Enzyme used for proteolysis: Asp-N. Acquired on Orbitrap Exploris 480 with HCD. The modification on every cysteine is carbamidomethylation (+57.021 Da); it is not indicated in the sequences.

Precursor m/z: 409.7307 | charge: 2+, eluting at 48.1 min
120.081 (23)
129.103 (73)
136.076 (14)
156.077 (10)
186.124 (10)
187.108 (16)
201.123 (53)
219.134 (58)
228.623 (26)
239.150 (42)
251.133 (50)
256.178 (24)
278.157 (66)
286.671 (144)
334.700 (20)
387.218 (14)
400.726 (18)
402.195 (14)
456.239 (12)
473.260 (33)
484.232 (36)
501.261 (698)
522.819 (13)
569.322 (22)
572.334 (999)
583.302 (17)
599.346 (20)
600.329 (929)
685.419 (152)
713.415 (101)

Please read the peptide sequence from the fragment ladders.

With a charge of 2+, the precursor at m/z 409.7307 amounts to 817.447 Da as a neutral molecule.

Start at 1.007 (a proton) and follow the b series from the N-terminus:
b2 256.178: +255.171 = tentatively R + V, order unknown
b3 387.218: +131.040 = M
b4 501.261: +114.043 = N
b5 600.329: +99.068 = V
b6 713.415: +113.086 = L/I
From the last b ion to the whole peptide (MH+, less water): 87.03 = S

Result: <gap 255.171>MNVLS, incomplete where a mass is shown. Read L as L or I.

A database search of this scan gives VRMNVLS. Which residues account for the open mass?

VR weighs 255.170, for the gap of 255.171.
The whole peptide comes to 817.448 Da, against 817.447 measured.

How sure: 99%
Identified fragments:
  201.123 y2-H2O
  219.134 y2
  239.150 b2-NH3
  251.133 b4 2+
  256.178 b2
  387.218 b3
  400.726 parent-H2O 2+
  402.195 RMN internal
  484.232 b4-NH3
  501.261 b4
  572.334 a5
  583.302 b5-NH3
  600.329 b5
  685.419 a6
  713.415 b6